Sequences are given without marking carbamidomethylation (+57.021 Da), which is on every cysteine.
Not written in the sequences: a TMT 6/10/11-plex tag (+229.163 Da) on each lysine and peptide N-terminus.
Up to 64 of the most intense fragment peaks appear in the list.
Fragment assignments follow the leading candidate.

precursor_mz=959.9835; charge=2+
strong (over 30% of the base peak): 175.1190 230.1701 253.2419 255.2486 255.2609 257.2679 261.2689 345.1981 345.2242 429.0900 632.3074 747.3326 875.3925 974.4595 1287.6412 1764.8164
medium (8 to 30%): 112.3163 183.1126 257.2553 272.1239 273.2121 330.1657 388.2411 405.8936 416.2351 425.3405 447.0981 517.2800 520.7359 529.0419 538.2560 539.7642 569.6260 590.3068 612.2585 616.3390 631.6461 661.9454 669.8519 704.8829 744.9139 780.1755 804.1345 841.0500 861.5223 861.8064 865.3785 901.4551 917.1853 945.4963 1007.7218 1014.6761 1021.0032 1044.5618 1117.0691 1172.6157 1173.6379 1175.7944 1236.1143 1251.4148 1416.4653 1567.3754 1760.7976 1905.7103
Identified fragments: 175.1190 = y1 | 345.2242 = y3 | 616.3390 = y6 | 945.4963 = y9 | 1044.5618 = y10 | 1172.6157 = y11 | 1287.6412 = y12 | 345.1981 = b1 | 416.2351 = b2 | 517.2800 = b3 | 632.3074 = b4 | 747.3326 = b5 | 875.3925 = b6 | 974.4595 = b7 | 388.2411 = a2 | 272.1239 = internal EAA | 330.1657 = internal TVE | 230.1701 = cleaved tag
Best candidate: DATDDQVTVEAAEAVR - near certain, 99%
Mods: only the fixed ones
Monoisotopic mass: 1917.9483 Da
Precursor error: +2.2 ppm
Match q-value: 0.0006
Source protein: Isocitrate dehydrogenase [NADP] (A0A3Q2C9H4)
Location: 50-65
Protein's organism: Cyprinodon variegatus
Residues the ladder does not order: T8-E10, A11-E13, A14-V15

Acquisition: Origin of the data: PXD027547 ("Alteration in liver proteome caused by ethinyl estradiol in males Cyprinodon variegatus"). Species: Cyprinodon variegatus. The digesting enzyme was trypsin. Spectra from LTQ Orbitrap Elite.